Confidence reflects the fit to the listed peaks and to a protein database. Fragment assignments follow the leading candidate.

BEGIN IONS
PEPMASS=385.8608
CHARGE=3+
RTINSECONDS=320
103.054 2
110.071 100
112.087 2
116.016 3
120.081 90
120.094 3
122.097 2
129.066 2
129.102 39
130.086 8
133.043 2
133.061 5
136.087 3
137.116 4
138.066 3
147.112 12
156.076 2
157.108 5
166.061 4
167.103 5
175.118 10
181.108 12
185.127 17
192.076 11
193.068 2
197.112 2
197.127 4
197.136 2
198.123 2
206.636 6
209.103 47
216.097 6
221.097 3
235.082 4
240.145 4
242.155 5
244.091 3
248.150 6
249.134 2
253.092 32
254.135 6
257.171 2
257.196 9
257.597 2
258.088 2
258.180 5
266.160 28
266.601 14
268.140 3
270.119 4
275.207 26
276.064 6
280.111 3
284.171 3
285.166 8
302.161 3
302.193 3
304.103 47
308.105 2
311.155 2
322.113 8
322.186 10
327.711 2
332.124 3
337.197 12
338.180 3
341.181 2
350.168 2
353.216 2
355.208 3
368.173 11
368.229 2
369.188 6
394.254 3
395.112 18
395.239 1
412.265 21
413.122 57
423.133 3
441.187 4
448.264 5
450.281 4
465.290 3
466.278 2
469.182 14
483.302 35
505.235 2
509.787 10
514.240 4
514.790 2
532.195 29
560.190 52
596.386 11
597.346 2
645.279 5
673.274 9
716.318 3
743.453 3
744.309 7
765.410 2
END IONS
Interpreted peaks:
110.071: imm. H
120.081: imm. F
413.122: b3
560.190: b4
209.103: int. AH
129.102: y1-H2O
483.302: y4
253.092: b2
532.195: a4
266.160: int. HK
275.207: y2
412.265: y3
395.112: b3-H2O
185.127: int. LA
337.197: int. AHK
147.112: y1
181.108: int. AH-CO
596.386: y5
322.186: int. LAH
673.274: b5
257.196: y2-H2O
130.086: y1-NH3
744.309: b6
276.064: int. N[Deamidated]C[Carbamidomethyl]
206.636: y3 2+
258.180: y2-NH3
242.155: y4 2+
645.279: a5
441.187: b7 2+
450.281: int. LAHK
235.082: b2-H2O
394.254: y3-H2O
743.453: y6
423.133: int. N[Deamidated]C[Carbamidomethyl]F
465.290: y4-H2O
280.111: int. C[Carbamidomethyl]F-CO
716.318: a6
505.235: b8 2+
133.043: imm. C(cam)
198.123: y3-NH3 2+
308.105: int. C[Carbamidomethyl]F
466.278: y4-NH3
395.239: y3-NH3
Suggested sequence: HN[Deamidated]C[Carbamidomethyl]FLAHKK, 99%
PTMs: deamidation on N2 and carbamidomethylation on C3
Molecular formula: C51H78N16O13S
Calculated mass: 1154.5655 Da
Mass error: -4.3 ppm
Observed mass: 1154.561 Da

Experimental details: The sample material stems from Homo sapiens. Digestion protease: trypsin. The data were collected using HCD fragmentation.